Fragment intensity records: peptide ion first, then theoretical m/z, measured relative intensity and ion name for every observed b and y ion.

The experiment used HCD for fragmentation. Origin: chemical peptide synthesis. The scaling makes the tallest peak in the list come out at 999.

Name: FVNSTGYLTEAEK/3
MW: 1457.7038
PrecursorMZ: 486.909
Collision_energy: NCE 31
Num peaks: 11
147.113 999 y1
247.144 896 b2
276.155 323 y2
347.193 766 y3
361.187 186 b3
476.235 295 y4
577.283 588 y5
606.288 86 b6
606.791 62 y11++
690.367 242 y6
910.452 105 y8

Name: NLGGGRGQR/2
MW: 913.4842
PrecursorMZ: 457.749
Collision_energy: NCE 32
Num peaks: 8
175.119 999 y1
228.134 688 b2
344.186 209 y7++
360.199 249 y3
400.728 422 y8++
555.300 103 b6
687.365 371 y7
740.380 347 b8

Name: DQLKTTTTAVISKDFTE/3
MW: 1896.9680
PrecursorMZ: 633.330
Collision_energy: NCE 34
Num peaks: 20
148.060 999 y1
244.093 288 b2
249.108 168 y2
357.177 126 b3
420.211 20 y7++
480.753 46 b9++
485.272 29 b4
530.288 27 b10++
586.320 75 b5
639.298 129 y5
687.367 32 b6
726.330 392 y6
751.907 46 b14++
788.415 44 b7
825.441 27 b15++
839.415 269 y7
889.463 59 b8
938.483 73 y8
960.500 108 b9
1059.568 47 b10

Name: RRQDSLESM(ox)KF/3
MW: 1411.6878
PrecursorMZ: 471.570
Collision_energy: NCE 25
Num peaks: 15
157.108 11 b2++
166.086 181 y1
278.651 656 b4++
294.181 106 y2
313.210 7 b2
322.167 24 b5++
378.709 20 b6++
443.230 156 b7++
486.746 233 b8++
556.295 24 b4
560.264 999 b9++
624.312 417 b10++
657.291 24 y5
770.375 8 y6
857.407 128 y7

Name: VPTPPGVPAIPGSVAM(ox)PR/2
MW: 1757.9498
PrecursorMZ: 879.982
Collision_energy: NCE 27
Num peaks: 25
197.128 39 b2
272.172 9 y2
298.176 29 b3
395.229 16 b4
490.244 2 y4
492.282 3 b5
549.303 38 b6
556.300 12 y11++
648.372 182 b7
682.871 15 y14++
731.398 999 y15++
781.922 56 y16++
816.461 5 b9
830.419 156 y8
929.545 46 b10
943.503 12 y9
1014.540 5 y10
1111.593 351 y11
1210.661 11 y12
1267.683 12 y13
1269.720 3 b14
1364.735 66 y14
1461.788 28 y15
1487.793 3 b16
1562.836 28 y16

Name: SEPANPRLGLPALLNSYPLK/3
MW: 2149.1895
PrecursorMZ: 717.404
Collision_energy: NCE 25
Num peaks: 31
147.113 35 y1
217.082 419 b2
260.197 11 y2
314.135 12 b3
357.250 127 y3
385.172 17 b4
417.740 22 y7++
474.282 15 y8++
499.215 29 b5
509.800 9 y9++
518.283 45 b10++
520.313 38 y4
558.327 449 y10++
566.809 23 b11++
602.328 35 b12++
658.870 43 b13++
715.412 14 b14++
721.388 189 y6
815.949 10 b16++
826.498 191 y15++
834.472 157 y7
883.520 154 y16++
897.481 10 b17++
919.038 85 y17++
922.474 8 b9
947.556 73 y8
967.565 999 y18++
1018.593 57 y9
1035.558 121 b10
1115.646 79 y10
1203.648 9 b12

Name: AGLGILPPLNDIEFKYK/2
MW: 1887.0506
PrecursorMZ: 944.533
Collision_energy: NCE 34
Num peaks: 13
147.113 125 y1
242.150 87 b3
299.171 461 b4
310.176 84 y2
412.255 282 b5
585.340 70 y4
633.840 56 y10++
682.366 367 y11++
714.382 66 y5
827.466 93 y6
1266.673 235 y10
1363.726 999 y11
1476.810 111 y12

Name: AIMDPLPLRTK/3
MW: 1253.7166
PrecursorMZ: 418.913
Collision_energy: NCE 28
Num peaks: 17
147.113 106 y1
185.128 136 b2
248.160 7 y2
307.703 130 y5++
364.245 32 y6++
404.262 19 y3
412.771 411 y7++
431.196 31 b4
470.285 77 y8++
517.346 34 y4
528.249 33 b5
535.805 101 y9++
592.347 13 y10++
614.398 999 y5
727.482 66 y6
824.535 225 y7
939.562 41 y8

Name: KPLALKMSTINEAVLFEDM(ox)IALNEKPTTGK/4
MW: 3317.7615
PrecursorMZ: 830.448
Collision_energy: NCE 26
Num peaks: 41
147.113 120 y1
204.134 111 y2
226.155 165 b2
305.182 63 y3
316.192 54 y6++
339.239 155 b3
410.276 181 b4
485.791 50 b9++
494.277 74 y9++
503.282 550 y5
523.360 262 b5
529.796 145 y10++
542.333 166 b10++
586.338 124 y11++
586.339 124 b16+++
599.355 135 b11++
608.313 108 y16+++
629.353 60 b17+++
631.377 160 y6
659.855 88 y12++
663.876 320 b12++
699.395 881 b13++
716.708 67 b19+++
717.369 251 y13++
748.929 680 b14++
760.420 138 y7
781.890 309 y14++
805.471 590 b15++
817.421 186 y22+++
855.424 999 y15++
874.463 327 y8
879.005 136 b16++
911.966 961 y16++
961.501 544 y17++
987.547 313 y9
997.019 347 y18++
1001.040 167 b18++
1058.584 327 y10
1061.540 197 y19++
1074.558 91 b19++
1118.562 280 y20++